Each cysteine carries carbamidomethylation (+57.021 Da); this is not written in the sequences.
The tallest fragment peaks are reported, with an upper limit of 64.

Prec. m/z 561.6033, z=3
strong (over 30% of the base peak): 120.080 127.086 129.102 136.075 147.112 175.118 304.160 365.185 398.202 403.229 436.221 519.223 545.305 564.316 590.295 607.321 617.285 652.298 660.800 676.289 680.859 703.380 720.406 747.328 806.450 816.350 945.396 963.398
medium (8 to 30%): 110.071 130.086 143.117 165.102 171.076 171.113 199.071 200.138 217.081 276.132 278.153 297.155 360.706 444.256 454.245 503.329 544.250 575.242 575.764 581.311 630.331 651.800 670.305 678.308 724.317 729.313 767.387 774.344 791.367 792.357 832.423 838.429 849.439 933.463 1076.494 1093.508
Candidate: TPAQYDASELK(carb)ASMK 85%
Modified residues: carbamylation on K11
Molecular formula: C71H115N19O26S
Precursor mass error: -6.0 ppm
Share of listed intensity explained: 52%
Cleavages seen: 10 of 14
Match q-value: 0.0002
Measured neutral mass: 1681.788 Da
Annotation:
* 147.112 = y1
* 278.153 = y2
* 365.185 = y3
* 436.221 = y4
* 607.321 = y5
* 304.160 = y5²⁺
* 720.406 = y6
* 360.706 = y6²⁺
* 849.439 = y7
* 398.202 = b4
* 676.289 = b6
* 747.328 = b7
* 963.398 = b9
* 1076.494 = b10
* 129.102 = y1-H2O
* 130.086 = y1-NH3
* 590.295 = y5-NH3
* 703.380 = y6-NH3
* 832.423 = y7-NH3
* 729.313 = b7-H2O
* 816.350 = b8-H2O
* 945.396 = b9-H2O
* 171.113 = a2
* 199.071 = internal SE-H2O
* 217.081 = internal SE
* 297.155 = internal PAQ
* 575.242 = internal PAQYD
* 136.075 = Imm-Y

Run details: Source organism: Homo sapiens. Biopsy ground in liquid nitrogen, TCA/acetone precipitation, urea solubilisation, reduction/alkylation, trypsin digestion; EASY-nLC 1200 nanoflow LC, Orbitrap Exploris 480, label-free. The sample: material: colon biopsy tissue; clinical group: severe ulcerative colitis; treatment: none (no infliximab history). Enzymatic digestion was performed using trypsin. Instrument: Orbitrap Exploris 480, HCD.